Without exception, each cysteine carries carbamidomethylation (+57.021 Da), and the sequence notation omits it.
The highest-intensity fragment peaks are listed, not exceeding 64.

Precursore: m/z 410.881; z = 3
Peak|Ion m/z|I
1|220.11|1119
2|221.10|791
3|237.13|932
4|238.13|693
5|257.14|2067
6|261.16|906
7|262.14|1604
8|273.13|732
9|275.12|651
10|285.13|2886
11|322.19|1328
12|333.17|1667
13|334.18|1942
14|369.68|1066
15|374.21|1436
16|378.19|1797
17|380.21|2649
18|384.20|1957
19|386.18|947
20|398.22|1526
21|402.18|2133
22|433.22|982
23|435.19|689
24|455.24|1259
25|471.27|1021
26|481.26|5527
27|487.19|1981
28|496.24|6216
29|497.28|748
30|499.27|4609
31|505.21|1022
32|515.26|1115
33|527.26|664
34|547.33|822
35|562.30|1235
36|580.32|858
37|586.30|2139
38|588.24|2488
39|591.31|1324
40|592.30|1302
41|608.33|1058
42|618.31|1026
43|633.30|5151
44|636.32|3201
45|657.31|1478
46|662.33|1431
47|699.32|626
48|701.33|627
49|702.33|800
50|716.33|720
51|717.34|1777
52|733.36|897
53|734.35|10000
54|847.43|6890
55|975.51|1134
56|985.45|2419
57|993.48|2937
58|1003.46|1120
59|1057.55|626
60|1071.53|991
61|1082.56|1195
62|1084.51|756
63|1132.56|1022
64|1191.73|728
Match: VHFLTHYADK (0.99)
Monoisotopic mass: 1229.6193 Da | Share of listed intensity explained: 42% | Bond coverage: 8 of 9 | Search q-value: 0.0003 | Source protein: PAT complex subunit CCDC47 (Ccdc47, Q9D024) | Residues: 318-327 | Observed mass: 1229.621 Da
Annotation:
b2: 237.13
y2: 262.14
y3: 333.17
b3: 384.20
internal-HFL: 398.22
internal-THY: 402.18
internal-HYAD: 487.19
y4: 496.24
b4: 497.28
internal-HFLT: 499.27
internal-LTHY: 515.26
b5-H2O: 580.32
y5: 633.30
y6-H2O: 716.33
y6: 734.35
y7: 847.43
b9: 1084.51

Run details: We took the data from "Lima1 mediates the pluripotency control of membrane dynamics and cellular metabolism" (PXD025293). Organism: Mus musculus. Recorded for this sample: treatment: proximity-dependent biotinylation of Lima1 interactors; extract: anti-biotin antibody enrichment of biotinylated peptides. The proteins underwent trypsin digestion. Tandem mass spectra were obtained on timsTOF Pro. Multiply charged fragments may be listed at their singly charged m/z, since the data were charge-deconvoluted.